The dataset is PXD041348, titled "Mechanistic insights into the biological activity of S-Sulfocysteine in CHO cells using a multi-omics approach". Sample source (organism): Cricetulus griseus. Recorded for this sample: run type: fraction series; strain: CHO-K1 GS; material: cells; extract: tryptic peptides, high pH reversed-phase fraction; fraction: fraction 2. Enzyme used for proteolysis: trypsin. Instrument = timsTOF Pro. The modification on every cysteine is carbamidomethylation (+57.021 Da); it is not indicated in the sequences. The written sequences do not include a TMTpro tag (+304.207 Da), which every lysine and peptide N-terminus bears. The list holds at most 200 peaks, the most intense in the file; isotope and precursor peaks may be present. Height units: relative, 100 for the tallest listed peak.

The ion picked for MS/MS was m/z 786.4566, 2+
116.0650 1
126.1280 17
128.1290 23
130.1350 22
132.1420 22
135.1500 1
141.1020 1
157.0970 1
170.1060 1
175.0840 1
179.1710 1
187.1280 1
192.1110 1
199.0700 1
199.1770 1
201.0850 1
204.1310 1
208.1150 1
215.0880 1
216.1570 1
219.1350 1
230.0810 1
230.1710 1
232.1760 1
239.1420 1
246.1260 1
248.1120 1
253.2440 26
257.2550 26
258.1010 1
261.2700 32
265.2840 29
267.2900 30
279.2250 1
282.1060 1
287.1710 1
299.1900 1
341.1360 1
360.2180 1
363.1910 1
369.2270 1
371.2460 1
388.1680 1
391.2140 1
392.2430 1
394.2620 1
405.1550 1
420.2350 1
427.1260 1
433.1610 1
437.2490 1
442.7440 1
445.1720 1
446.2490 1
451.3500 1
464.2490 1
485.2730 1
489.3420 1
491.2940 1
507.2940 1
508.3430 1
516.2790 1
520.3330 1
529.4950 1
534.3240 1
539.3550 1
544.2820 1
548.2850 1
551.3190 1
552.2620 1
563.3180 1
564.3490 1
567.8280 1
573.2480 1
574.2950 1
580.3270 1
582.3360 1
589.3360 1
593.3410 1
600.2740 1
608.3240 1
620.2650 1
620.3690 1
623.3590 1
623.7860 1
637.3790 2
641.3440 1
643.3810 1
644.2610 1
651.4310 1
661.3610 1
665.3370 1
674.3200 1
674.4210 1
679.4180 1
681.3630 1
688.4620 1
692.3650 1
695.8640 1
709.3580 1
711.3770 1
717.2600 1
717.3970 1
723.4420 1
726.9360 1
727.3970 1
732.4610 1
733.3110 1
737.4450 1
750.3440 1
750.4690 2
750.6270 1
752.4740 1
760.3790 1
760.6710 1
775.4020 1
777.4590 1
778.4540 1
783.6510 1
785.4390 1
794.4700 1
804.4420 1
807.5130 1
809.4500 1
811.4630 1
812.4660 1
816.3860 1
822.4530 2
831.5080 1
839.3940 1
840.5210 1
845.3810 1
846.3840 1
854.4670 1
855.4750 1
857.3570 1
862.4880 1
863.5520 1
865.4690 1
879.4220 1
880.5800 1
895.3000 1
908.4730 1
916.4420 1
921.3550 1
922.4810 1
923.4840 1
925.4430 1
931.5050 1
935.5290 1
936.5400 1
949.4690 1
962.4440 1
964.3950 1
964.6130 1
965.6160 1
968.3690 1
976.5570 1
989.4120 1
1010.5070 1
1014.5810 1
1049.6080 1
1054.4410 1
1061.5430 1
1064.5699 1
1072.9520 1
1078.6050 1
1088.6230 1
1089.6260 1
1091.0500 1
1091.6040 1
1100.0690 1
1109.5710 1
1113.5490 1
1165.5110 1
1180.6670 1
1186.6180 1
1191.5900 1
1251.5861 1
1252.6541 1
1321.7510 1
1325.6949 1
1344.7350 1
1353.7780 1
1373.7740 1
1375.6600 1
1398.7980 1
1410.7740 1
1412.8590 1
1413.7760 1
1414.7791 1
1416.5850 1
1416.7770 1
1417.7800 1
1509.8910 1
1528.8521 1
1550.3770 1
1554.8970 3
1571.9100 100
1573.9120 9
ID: SSETLIEGK
Confidence: 85%
Runners-up: none in contention
Modifications: only the fixed ones
Monoisotopic mass: 1570.9063 Da
Precursor mass error: -4.9 ppm
Bond coverage: 6 of 8
Protein: Adipocyte plasma membrane-associated protein (Apmap, G3H6Z8)
Taxon: Cricetulus griseus
Precursor neutral mass: 1570.899 Da
Peptide ends: one end was not made by the enzyme
Identified fragments: 1571.9100 = prec; 128.1290 = reporter; 130.1350 = reporter; 132.1420 = reporter; 126.1280 = reporter; 822.4530 = b(5); 750.4690 = y(4); 637.3790 = y(3); 135.1500 = reporter; 508.3430 = y(2); 935.5290 = b(6); 709.3580 = b(4); 863.5520 = y(5); 1064.5699 = b(7); 608.3240 = b(3); 804.4420 = b(5)-H2O; 580.3270 = a(3); 777.4590 = prec-H2O++; 392.2430 = b(1); 582.3360 = y(8)-NH3++; 732.4610 = y(4)-H2O; 1180.6670 = y(8); 964.6130 = y(6); 965.6160 = y(6) isotope; 936.5400 = b(6) isotope